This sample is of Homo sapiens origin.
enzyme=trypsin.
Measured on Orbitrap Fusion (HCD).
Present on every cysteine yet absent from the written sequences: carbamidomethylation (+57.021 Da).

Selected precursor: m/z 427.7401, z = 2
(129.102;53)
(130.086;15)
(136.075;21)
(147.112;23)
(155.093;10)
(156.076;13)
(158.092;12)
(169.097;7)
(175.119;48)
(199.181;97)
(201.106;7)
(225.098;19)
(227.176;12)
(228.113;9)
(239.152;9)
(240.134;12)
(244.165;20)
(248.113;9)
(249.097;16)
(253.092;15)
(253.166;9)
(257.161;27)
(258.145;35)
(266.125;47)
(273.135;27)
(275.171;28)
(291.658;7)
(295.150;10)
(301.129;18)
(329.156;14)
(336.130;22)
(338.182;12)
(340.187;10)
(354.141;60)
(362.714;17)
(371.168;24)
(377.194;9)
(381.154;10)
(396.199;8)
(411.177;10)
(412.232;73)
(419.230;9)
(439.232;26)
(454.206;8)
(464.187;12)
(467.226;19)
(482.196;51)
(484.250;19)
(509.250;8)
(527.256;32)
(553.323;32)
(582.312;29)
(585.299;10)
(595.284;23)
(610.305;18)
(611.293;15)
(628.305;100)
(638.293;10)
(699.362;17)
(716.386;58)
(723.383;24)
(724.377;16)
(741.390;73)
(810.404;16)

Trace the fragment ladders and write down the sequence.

Converting the precursor at m/z 427.7401 (2+) to neutral mass gives 853.466 Da.

The y ions, taken from the C-terminus, build up from water plus a proton (19.018):
y1 147.112: +128.094 = K
y2 275.171: +128.059 = Q
y3 412.232: +137.061 = H
y4 527.256: +115.024 = D
y5 628.305: +101.049 = T
y6 741.390: +113.085 = L/I
From the last y ion to the intact peptide (MH+): 113.08 = L/I

The matching sequence is ILTDHQK, which has a calculated mass of 853.466 Da. The mass differences alone cannot distinguish L from I.

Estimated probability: 0.99
Fragment assignments: 628.305 = y5; 199.181 = a2; 741.390 = y6; 412.232 = y3; 354.141 = internal TDH; 129.102 = y1-H2O; 482.196 = internal TDHQ; 258.145 = y2-NH3; 527.256 = y4; 275.171 = y2; 257.161 = y2-H2O; 723.383 = y6-H2O; 147.112 = y1; 336.130 = internal TDH-H2O; 467.226 = internal LTDH; 610.305 = y5-H2O; 130.086 = y1-NH3; 227.176 = b2; 381.154 = internal DHQ; 419.230 = precursor-NH3++; 509.250 = y4-H2O